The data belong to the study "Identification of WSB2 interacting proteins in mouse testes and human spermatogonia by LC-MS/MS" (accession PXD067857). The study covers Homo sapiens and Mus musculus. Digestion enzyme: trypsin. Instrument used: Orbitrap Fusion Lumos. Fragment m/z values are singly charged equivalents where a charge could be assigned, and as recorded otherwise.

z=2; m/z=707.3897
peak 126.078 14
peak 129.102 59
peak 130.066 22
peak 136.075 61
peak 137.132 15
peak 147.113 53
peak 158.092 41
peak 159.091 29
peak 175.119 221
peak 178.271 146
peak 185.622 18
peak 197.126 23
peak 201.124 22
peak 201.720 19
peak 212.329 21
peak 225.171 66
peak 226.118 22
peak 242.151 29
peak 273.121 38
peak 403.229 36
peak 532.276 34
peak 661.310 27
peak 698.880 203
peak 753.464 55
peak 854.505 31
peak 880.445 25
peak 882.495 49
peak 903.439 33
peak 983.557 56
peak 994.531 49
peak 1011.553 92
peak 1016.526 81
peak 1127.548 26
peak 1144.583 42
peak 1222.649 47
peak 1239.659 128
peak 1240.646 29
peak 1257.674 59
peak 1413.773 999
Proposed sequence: RIQLLEEELDR
Probability correct: 0.99
PTMs: none
Calculated monoisotopic mass: 1412.7623 Da
Precursor mass error: +1.8 ppm
Cleavages seen: 8 of 10
Organism: Mus musculus
Neutral mass: 1412.765 Da
Order not fixed by the main ion series: L5-E6, L9-D10
What each peak is: 158.092 y1-NH3, 175.119 y1, 242.151 IQ internal, 273.121 y2-NH3, 403.229 y3, 532.276 y4, 661.310 y5, 698.880 p-NH3(2+), 753.464 b6, 854.505 a7, 882.495 b7, 903.439 y7, 983.557 a8, 994.531 b8-NH3, 1011.553 b8, 1016.526 y8, 1127.548 y9-NH3, 1144.583 y9, 1222.649 b10-NH3, 1239.659 b10, 1240.646 y10-NH3, 1257.674 y10, 1413.773 p